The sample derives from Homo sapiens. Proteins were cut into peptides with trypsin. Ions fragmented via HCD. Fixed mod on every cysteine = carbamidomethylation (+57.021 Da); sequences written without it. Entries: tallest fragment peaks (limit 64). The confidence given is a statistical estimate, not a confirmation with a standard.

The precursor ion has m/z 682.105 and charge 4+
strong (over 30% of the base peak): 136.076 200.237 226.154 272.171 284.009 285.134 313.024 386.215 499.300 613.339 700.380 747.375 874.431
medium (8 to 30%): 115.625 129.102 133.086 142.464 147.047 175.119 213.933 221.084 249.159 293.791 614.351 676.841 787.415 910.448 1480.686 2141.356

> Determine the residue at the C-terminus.
That is arginine (R).

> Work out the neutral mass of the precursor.
That works out to 2724.391 Da: (m/z − 1.00728) × 4.

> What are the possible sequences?
HFTFTLYLETPKPYISSSNLNPR (secure)

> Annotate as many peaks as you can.
136.076 → immonium Y
175.119 → y1
226.154 → int PK
272.171 → y2
285.134 → b2
386.215 → y3
499.300 → y4
613.339 → y5
700.380 → y6
747.375 → b6
787.415 → y7
874.431 → y8
910.448 → b7